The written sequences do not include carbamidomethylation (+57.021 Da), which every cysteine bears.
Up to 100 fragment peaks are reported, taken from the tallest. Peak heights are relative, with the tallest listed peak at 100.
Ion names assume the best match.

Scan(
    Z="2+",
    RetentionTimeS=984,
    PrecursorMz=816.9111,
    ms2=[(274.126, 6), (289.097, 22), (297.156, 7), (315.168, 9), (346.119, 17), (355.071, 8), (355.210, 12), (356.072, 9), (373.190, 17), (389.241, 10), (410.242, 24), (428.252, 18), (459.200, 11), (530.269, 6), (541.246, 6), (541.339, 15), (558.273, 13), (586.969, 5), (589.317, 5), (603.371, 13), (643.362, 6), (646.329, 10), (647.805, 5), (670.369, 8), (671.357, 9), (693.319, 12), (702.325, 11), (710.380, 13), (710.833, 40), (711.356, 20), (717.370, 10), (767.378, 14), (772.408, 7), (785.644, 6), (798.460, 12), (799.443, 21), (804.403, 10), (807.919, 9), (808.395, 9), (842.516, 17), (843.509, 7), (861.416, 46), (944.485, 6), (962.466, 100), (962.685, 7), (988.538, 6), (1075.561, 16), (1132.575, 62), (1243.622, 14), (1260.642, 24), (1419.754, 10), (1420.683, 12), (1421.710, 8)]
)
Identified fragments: [(289.097, "int CQ"), (346.119, "int CQG"), (355.210, "y3"), (373.190, "b3"), (459.200, "int LCQG"), (541.246, "b5-NH3"), (558.273, "b5"), (589.317, "y5"), (643.362, "a6"), (646.329, "y6"), (671.357, "b6"), (702.325, "y14-NH3++"), (710.833, "y14++"), (717.370, "y7"), (767.378, "y15++"), (772.408, "b7"), (804.403, "y8"), (807.919, "parent-H2O++"), (808.395, "parent-NH3++"), (861.416, "y9"), (962.466, "y10"), (1075.561, "y11"), (1132.575, "y12"), (1243.622, "y13-NH3"), (1260.642, "y13"), (1420.683, "y14")]
Rank 1: VLCQGITGSAGSFHAK
Est. probability: 0.99
PTMs: only the fixed ones
Chemical formula: C70H113N21O22S
Calculated mass: 1631.8090 Da
Cleavages seen: 12 of 15
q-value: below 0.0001
Organism: Myxococcus xanthus
Measured neutral mass: 1631.808 Da

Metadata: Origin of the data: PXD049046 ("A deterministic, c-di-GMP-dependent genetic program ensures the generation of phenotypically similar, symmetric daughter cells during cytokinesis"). Origin (species): Myxococcus xanthus. Proteolytic enzyme: trypsin. Acquired on Orbitrap Exploris 480 with HCD.